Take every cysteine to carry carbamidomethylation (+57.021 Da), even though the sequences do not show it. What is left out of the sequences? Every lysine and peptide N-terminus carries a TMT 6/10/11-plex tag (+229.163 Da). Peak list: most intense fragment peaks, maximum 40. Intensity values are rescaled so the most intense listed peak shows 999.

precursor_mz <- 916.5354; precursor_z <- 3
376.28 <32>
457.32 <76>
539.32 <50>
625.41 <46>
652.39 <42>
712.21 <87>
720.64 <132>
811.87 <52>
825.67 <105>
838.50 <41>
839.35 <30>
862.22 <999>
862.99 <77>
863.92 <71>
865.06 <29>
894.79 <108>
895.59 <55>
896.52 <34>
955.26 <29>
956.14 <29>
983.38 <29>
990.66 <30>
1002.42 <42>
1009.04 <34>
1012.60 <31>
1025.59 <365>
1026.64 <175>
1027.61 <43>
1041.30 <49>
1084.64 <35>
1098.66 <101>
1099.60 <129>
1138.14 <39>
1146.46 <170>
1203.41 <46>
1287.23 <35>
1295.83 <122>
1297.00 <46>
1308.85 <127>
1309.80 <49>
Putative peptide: NLPLGWDGKPIPYWLYK
Confidence: 0.99
Precursor error: +0.9 ppm; Matched intensity: 69%; Backbone bonds with an ion: 10 of 16; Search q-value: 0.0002; Organism: Homo sapiens
Fragment ions: 376.28 y1; 539.32 y2; 652.39 y3; 838.50 y4; 1098.66 y6; 1308.85 y8; 862.22 y10 2+; 1012.60 y12 2+; 1041.30 y13 2+; 1146.46 y15 2+; 457.32 b2; 1025.59 b7; 720.64 b9 2+; 825.67 b11 2+; 712.21 b9-NH3 2+; 1026.64 b7 isotope; 1309.80 y8 isotope

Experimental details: The sample was obtained from Homo sapiens. Lysates reduced (TCEP), alkylated (iodoacetamide), SP3 on-bead Lys-C/trypsin digestion, TMT labelling, pooling, high-pH reversed-phase fractionation into 24 fractions; LC-MS/MS with FAIMS on Orbitrap Fusion. The digesting enzyme was trypsin. The mass spectrometer used was Orbitrap Fusion, with CID as the fragmentation method. Low-resolution MS/MS; allow 0.5 m/z on fragment masses.